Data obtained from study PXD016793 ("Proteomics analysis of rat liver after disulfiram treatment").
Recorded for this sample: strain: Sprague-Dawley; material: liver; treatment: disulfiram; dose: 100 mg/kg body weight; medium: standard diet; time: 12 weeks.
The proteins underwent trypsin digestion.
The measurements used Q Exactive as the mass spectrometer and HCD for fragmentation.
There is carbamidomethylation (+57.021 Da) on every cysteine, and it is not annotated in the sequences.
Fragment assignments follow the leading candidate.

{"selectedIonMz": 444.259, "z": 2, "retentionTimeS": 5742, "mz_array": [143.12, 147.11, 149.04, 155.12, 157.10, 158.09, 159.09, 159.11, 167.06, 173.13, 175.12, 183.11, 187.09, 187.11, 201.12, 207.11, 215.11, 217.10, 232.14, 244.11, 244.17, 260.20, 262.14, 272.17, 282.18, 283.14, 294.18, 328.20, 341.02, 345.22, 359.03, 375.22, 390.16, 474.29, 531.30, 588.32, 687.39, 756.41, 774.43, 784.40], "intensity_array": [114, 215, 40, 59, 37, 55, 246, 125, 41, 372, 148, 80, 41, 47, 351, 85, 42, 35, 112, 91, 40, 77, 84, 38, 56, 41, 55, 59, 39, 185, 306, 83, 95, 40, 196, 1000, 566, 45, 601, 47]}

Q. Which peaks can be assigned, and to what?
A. 175.12 -> y1; 232.14 -> y2; 345.22 -> y3; 531.30 -> y4; 588.32 -> y5; 687.39 -> y6; 774.43 -> y7; 201.12 -> b2; 158.09 -> y1-NH3; 215.11 -> y2-NH3; 328.20 -> y3-NH3; 756.41 -> y7-H2O; 183.11 -> b2-H2O; 282.18 -> b3-H2O; 173.13 -> a2; 157.10 -> internal VG; 159.11 -> internal SV-CO; 187.11 -> internal SV; 244.11 -> internal GW; 159.09 -> imm. W

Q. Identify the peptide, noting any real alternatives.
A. LSVGWLGR
Probability: 0.99
Other candidates: none found

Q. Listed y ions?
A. y1, y2, y3, y4, y5, y6 and y7.

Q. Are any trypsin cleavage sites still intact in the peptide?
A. No site was missed.